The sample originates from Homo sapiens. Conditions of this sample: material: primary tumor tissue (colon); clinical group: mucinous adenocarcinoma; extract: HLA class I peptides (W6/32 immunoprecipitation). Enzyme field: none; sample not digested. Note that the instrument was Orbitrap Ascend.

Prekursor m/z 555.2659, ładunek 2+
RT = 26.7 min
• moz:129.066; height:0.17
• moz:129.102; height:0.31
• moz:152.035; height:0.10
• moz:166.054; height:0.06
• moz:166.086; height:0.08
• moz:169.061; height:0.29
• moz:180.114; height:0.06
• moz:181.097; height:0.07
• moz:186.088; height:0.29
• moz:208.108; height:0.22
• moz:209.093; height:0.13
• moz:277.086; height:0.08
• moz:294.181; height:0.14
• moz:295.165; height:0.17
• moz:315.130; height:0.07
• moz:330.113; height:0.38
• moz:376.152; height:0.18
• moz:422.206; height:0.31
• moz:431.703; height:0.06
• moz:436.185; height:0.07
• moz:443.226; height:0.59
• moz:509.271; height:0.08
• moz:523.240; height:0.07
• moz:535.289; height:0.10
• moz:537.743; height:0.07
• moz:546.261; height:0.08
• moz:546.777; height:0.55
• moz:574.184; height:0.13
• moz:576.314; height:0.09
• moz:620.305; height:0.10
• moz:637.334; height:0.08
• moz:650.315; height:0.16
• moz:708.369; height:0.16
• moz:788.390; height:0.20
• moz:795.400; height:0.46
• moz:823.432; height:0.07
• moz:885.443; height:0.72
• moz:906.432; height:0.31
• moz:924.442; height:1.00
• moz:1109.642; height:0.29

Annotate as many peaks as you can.
| m/z | ion |
|---|---|
| 166.086 | y1 +F |
| 294.181 | y2 +K |
| 509.271 | y4 +NT |
| 637.334 | y5 +Q |
| 708.369 | y6 +A |
| 795.400 | y7 +S |
| 924.442 | y8 +E |
| 186.088 | b2 +GQ |
| 315.130 | b3 +E |
| 620.305 | y5-17 |
| 906.432 | y8-18 |
| 169.061 | b2-17 |
| 546.261 | p-18^2+ |

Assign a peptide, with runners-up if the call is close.
GQESAQNTKF [firm]